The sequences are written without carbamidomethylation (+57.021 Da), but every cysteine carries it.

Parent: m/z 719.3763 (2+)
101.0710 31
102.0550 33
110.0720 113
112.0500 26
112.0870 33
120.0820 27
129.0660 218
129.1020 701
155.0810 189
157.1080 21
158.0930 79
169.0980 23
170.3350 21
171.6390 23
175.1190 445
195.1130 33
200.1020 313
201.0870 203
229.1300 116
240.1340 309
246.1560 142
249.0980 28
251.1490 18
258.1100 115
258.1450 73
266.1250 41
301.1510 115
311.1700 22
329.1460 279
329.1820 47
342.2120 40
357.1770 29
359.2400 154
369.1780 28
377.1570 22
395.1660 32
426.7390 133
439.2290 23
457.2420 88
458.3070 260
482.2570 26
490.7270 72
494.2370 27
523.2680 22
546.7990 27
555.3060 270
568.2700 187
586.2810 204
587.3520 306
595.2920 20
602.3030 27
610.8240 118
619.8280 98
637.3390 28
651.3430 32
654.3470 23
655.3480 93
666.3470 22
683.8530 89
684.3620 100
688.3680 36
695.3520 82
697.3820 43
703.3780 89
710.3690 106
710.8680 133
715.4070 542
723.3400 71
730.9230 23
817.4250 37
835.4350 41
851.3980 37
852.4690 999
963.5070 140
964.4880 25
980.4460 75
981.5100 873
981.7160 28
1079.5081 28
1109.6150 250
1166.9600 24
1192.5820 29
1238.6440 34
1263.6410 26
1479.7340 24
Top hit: AGAEKEHQEVLAR (high, 99%)
Modified residues: none; Molecular formula: C60H100N20O21; Calculated mass: 1436.7372 Da; Bond coverage: 12 of 12; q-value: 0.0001
Peak annotations: 101.0710 is a2, 102.0550 is Imm-E, 110.0720 is Imm-H, 112.0870 is Imm-R-NH3, 129.0660 is b2, 157.1080 is y1-H2O, 158.0930 is y1-NH3, 175.1190 is y1, 200.1020 is b3, 201.0870 is int. AE, 229.1300 is y2-NH3, 240.1340 is int. EK-H2O, 246.1560 is y2, 258.1100 is int. QE, 258.1450 is int. EK, 266.1250 is int. HQ, 301.1510 is a4, 311.1700 is int. AEK-H2O, 329.1460 is b4, 329.1820 is int. AEK, 342.2120 is y3-NH3, 357.1770 is int. QEV, 359.2400 is y3, 377.1570 is int. EHQ-H2O, 395.1660 is int. EHQ, 426.7390 is y7++, 439.2290 is b5-H2O, 457.2420 is b5, 458.3070 is y4, 482.2570 is y8-H2O++, 490.7270 is b9++, 494.2370 is int. HQEV, 546.7990 is y9-NH3++, 555.3060 is y9++, 568.2700 is b6-H2O, 586.2810 is b6, 587.3520 is y5, 610.8240 is y10-H2O++, 619.8280 is y10++, 655.3480 is y11++, 683.8530 is y12++, 695.3520 is a7, 710.3690 is prec-H2O++, 710.8680 is prec-NH3++, 715.4070 is y6, 723.3400 is b7, 835.4350 is y7-NH3, 851.3980 is b8, 852.4690 is y7, 963.5070 is y8-H2O, 964.4880 is y8-NH3, 980.4460 is b9, 981.5100 is y8, 1079.5081 is b10, 1109.6150 is y9, 1192.5820 is b11, 1238.6440 is y10, 1263.6410 is b12

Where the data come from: In terms of species, the sample is from Neurospora crassa. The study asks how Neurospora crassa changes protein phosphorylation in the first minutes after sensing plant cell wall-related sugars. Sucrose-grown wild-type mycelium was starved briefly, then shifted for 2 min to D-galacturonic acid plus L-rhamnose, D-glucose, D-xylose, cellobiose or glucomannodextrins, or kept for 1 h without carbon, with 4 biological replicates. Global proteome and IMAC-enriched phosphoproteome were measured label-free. Sample details: strain: FGSC 2489; genotype: wild type; medium: Vogel's salts, pre-grown on 2% sucrose; treatment: glucomannodextrins; dose: 2 mM; time: 2 minute. The sample was digested using trypsin. The mass spectrometer used for acquisition was Q Exactive.